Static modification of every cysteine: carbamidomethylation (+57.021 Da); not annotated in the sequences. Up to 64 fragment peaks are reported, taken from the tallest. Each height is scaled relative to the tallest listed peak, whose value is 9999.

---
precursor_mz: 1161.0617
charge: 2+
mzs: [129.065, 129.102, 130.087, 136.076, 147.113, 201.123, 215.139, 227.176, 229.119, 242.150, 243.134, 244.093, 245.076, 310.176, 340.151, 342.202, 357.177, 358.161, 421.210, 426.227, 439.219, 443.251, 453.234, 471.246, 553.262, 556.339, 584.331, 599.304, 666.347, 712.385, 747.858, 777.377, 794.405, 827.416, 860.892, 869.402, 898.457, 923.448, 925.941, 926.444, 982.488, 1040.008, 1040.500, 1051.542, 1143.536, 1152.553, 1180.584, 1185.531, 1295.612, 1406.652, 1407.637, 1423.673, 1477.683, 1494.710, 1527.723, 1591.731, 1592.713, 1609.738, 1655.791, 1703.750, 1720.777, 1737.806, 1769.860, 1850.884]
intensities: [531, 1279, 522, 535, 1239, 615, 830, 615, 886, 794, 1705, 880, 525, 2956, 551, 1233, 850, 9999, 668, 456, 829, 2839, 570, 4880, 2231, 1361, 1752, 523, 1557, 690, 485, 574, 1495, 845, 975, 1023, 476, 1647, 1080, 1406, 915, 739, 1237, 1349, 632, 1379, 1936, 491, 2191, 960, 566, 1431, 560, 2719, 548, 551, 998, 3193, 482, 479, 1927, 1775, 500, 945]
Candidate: LEDLLQDAQDEKEQLNEYK
Match confidence: 99%
Molecular formula: C99H157N25O39 | Bond coverage: 17 of 18 | From protein: Plectin (PLEC, Q15149) | Protein's organism: Homo sapiens | Observed mass: 2320.109 Da | Order not shown by the fragments: L1-E2
Ions assigned: y1-H2O at 129.10, y1-NH3 at 130.09, imm(Y) at 136.08, y1 at 147.11, DL-CO internal at 201.12, a2 at 215.14, LL internal at 227.18, DL internal at 229.12, LQ internal at 242.15, b2 at 243.13, QD internal at 244.09, ED internal at 245.08, y2 at 310.18, b3-H2O at 340.15, DLL internal at 342.20, LQD internal at 357.18, b3 at 358.16, y3-H2O at 421.21, y3 at 439.22, a4 at 443.25, b4-H2O at 453.23, b4 at 471.25, y4 at 553.26, a5 at 556.34, b5 at 584.33, y5 at 666.35, b6 at 712.39, y12^2 at 747.86, y6-NH3 at 777.38, y6 at 794.41, b7 at 827.42, y14-NH3^2 at 860.89, y14^2 at 869.40, b8 at 898.46, y7 at 923.45, y15^2 at 925.94, y15^2 M+1 at 926.44, y16^2 at 982.49, y17^2 at 1040.01, y8 at 1051.54, p-NH3^2 at 1152.55, y9 at 1180.58, y10 at 1295.61, y11-NH3 at 1406.65, y11 at 1423.67, y12-NH3 at 1477.68, y12 at 1494.71, b13 at 1527.72, y13-H2O at 1591.73, y13-NH3 at 1592.71, y13 at 1609.74, b14 at 1655.79, y14-NH3 at 1720.78, y14 at 1737.81, y15 at 1850.88

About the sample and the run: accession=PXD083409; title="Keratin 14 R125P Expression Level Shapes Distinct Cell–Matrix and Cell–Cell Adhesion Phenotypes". This sample is of Homo sapiens origin. Sample conditions: material: integrin adhesion complexes from keratinocytes; time: 72 h culture; extract: DTBP-crosslinked integrin adhesion complex isolation, in-gel trypsin digestion. The protein sample was treated with trypsin for digestion. MS/MS acquired on Q Exactive HF.